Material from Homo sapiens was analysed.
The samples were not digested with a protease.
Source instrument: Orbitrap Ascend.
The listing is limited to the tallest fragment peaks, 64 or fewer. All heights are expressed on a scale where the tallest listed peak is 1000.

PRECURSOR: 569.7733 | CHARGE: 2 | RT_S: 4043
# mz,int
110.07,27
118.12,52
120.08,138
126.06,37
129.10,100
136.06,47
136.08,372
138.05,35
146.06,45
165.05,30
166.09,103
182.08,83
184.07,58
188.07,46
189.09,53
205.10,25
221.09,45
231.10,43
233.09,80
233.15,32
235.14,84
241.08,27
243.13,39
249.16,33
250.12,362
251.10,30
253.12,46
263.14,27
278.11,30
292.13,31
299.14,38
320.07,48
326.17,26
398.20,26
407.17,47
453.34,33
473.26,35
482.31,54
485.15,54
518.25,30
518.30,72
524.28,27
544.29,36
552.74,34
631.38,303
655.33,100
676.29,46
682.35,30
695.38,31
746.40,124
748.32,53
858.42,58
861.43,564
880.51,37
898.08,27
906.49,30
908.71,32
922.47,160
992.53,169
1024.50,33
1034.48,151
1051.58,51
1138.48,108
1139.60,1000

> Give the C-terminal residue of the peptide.
Leucine or isoleucine, i.e. L/I.

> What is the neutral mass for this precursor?
The neutral mass is 1137.532 Da, from (m/z − 1.00728) × 2.

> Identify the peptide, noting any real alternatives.
NYDDIRTEL
Estimated confidence: 0.99

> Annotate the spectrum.
immonium Y 136.08, y_2-18 243.13, a_2 250.12, b_2 278.11, y_4 518.30, y_5 631.38, y_6 746.40, y_7 861.43, y_8 1024.50

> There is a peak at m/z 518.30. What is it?
The signal at m/z 518.30 corresponds to y_4, namely the last 4 residues (RTEL), charge 1+.